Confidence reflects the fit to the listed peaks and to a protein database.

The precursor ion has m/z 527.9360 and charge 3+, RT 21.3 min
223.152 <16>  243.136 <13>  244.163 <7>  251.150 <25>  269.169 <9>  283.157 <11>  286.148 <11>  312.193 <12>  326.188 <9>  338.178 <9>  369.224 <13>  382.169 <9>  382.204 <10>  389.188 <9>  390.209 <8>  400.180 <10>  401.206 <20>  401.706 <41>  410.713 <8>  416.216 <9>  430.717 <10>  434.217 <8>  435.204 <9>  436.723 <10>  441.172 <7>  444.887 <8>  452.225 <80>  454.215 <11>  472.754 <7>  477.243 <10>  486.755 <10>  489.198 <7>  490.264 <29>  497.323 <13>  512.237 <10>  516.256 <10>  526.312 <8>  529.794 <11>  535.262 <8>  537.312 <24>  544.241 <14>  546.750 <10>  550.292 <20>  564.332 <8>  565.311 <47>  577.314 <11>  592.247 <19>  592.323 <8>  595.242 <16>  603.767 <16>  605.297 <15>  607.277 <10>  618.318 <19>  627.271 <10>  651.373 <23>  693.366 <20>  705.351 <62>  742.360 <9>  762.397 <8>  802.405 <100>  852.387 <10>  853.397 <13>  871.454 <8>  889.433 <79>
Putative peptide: HLSNLQSPSQSVER (0.99)
Mods: none
Formula: C65H108N22O24
Calculated monoisotopic mass: 1580.7907 Da
Mass error: -2.8 ppm
Intensity explained: 56%
Bonds covered: 9 of 13
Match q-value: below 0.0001
Neutral mass: 1580.786 Da
Residues whose order the peaks leave open: H1-L2, S11-R14
Peak annotations: y4 at 490.264; y5 at 618.318; y6 at 705.351; y7 at 802.405; y7++ at 401.706; y8 at 889.433; b2 at 251.150; b3 at 338.178; b4 at 452.225; b5 at 565.311; b5++ at 283.157; b6 at 693.366; y2-H2O at 286.148; b4-H2O at 434.217; b4-NH3 at 435.204; b7-H2O at 762.397; b8-NH3++ at 430.717; a2 at 223.152; a5 at 537.312; internal QSPS at 400.180

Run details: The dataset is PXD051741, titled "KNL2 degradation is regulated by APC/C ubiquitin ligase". The material is from Arabidopsis thaliana. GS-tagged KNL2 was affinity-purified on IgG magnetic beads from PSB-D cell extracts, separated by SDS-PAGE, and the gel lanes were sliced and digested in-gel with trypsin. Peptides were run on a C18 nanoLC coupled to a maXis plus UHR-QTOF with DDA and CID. Experimental condition: extract: IgG bead affinity purification, in-gel tryptic digest. Proteins were subjected to digestion with trypsin. Measured on maXis.